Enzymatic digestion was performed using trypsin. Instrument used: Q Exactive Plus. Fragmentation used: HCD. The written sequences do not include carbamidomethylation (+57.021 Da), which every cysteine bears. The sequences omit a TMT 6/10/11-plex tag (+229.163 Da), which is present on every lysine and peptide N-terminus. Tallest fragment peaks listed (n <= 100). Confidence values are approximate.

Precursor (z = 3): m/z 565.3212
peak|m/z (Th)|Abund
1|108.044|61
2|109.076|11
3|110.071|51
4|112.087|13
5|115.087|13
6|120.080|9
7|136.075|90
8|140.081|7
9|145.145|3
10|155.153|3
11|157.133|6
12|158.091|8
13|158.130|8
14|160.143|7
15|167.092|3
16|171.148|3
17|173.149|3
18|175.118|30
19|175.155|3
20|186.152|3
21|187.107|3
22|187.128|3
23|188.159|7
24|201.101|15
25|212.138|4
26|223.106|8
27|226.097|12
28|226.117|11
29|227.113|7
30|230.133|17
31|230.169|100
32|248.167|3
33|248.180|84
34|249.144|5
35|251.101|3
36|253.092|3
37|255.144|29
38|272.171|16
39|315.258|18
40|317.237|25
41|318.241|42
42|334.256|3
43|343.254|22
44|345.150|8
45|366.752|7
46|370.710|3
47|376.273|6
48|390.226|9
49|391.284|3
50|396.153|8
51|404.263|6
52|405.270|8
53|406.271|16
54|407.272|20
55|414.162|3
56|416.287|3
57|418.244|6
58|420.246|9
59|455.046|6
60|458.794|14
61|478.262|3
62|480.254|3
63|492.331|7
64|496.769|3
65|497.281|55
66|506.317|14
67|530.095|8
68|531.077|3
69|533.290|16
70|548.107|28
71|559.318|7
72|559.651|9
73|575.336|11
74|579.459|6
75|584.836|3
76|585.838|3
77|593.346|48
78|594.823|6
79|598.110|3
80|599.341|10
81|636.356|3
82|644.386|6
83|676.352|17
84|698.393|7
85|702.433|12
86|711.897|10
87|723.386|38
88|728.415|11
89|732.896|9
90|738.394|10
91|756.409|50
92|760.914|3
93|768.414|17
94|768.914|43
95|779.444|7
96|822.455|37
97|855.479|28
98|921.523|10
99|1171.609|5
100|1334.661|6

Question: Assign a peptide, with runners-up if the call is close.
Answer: IYSYVVSRPQPR (almost certain, 99%)

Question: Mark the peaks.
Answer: 112.087: Imm-R-NH3, 136.075: Imm-Y, 158.091: y1-NH3+, 175.118: y1+, 187.107: int(VS), 223.106: int(YS-CO), 226.117: int(PQ), 230.169: whole tag, 249.144: y4++, 251.101: int(YS), 255.144: y2-NH3+, 272.171: y2+, 315.258: a1+, 343.254: b1+, 370.710: y6++, 396.153: int(YSY-H2O), 414.162: int(YSY), 420.246: y7++, 480.254: y4-NH3+, 497.281: y4+, 506.317: b2+, 559.318: precursor-H2O+++, 559.651: precursor-NH3+++, 575.336: b3-H2O+, 593.346: b3+, 594.823: y10++, 599.341: b8++, 636.356: y5-NH3+, 676.352: y11++, 711.897: b10++, 723.386: y6-NH3+, 728.415: a4+, 738.394: b4-H2O+, 756.409: b4+, 822.455: y7-NH3+, 855.479: b5+, 921.523: y8-NH3+, 1171.609: y10-NH3+

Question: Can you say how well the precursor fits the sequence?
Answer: Calculated m/z 565.3244 implies an error of -5.7 ppm.

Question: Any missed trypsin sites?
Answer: No missed cleavages.